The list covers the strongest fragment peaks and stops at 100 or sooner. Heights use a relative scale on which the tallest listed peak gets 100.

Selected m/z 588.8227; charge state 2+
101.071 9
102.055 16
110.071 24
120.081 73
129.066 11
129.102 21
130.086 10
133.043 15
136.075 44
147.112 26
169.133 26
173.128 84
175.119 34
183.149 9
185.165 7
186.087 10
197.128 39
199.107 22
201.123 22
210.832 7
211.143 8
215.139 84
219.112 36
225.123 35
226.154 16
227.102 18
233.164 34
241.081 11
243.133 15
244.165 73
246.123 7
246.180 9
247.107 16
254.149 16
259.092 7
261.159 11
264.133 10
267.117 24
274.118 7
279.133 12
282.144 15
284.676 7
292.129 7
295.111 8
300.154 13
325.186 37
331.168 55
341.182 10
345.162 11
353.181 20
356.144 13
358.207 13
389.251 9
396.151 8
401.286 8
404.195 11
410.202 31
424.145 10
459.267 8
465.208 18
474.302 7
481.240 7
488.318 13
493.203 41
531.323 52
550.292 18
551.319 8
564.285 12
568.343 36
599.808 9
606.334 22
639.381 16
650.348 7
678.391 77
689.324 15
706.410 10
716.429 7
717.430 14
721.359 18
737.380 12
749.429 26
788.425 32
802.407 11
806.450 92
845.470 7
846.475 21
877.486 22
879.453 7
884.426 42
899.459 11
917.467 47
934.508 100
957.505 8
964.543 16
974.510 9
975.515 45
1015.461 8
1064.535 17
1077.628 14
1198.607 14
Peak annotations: 175.119 [y1 +R]; 474.302 [y4 +TVV]; 531.323 [y5 +G]; 678.391 [y6 +F]; 749.429 [y7 +A]; 806.450 [y8 +G]; 877.486 [y9 +A]; 934.508 [y10 +G]; 243.133 [b2 +EL]; 300.154 [b3 +G]; 225.123 [b2-H2O]; 282.144 [b3-H2O]; 353.181 [b4-H2O]; 410.202 [b5-H2O]; 481.240 [b6-H2O]; 102.055 [a1]; 215.139 [a2]; 186.087 [internal GAG]; 120.081 [immonium F]
Shortlist:
- ELGAGAFGTVVR [99%]
Chemical formula: C52H85N15O16
Calculated mass: 1175.6299 Da
Matched intensity: 33%
Bonds covered: 8 of 11
Observed mass: 1175.631 Da
Residues whose order the peaks leave open: E1-L2, T9-V11
Probable co-eluting peptide: YMYDFVANR, 2+, precursor 589.77. Ions: 295.111 [b2]; 459.267 [y4]; 606.334 [y5]; 721.359 [y6]; 884.426 [y7]; 1015.461 [y8]

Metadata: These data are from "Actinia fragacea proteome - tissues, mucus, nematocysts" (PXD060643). This sample is of Actinia fragacea origin. The sample: material: nematocysts; extract: SDT buffer protein extract, trypsin digest. Digestion was done with trypsin. Acquisition instrument: Q Exactive HF.